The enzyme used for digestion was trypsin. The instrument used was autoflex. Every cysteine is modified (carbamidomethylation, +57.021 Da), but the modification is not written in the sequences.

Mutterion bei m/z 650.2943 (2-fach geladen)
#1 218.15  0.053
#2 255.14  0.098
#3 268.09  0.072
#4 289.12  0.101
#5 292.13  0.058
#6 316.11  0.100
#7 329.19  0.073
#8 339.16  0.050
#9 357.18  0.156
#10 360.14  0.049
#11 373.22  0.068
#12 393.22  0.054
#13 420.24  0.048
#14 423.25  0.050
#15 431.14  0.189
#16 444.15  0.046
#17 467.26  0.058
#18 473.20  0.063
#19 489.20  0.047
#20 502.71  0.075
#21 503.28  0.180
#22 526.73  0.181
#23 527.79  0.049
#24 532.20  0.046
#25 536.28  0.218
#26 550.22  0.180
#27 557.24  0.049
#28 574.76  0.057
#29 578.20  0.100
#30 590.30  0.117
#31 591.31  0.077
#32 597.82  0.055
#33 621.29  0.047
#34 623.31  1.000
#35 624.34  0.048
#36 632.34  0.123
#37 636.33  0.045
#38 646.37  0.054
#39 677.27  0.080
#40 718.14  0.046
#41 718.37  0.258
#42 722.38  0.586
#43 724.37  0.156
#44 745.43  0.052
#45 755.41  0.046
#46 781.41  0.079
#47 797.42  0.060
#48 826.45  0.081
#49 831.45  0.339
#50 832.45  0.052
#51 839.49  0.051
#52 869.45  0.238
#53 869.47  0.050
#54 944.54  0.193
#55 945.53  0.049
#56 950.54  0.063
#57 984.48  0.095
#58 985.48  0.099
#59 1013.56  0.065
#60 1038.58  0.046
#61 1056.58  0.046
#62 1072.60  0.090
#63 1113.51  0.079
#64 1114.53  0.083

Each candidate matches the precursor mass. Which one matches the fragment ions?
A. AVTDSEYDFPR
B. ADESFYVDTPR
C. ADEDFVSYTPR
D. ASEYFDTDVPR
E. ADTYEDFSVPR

It's C: ADEDFVSYTPR.

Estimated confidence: near certain, 99%
Ions assigned: {"y3": 373.22, "y4": 536.28, "y5": 623.31, "y6": 722.38, "y7": 869.45, "y8": 984.48, "y9": 1113.51, "b3": 316.11, "b4": 431.14, "b5": 578.20, "b6": 677.27, "y2-NH3": 255.14, "a5": 550.22, "y8 isotope": 985.48}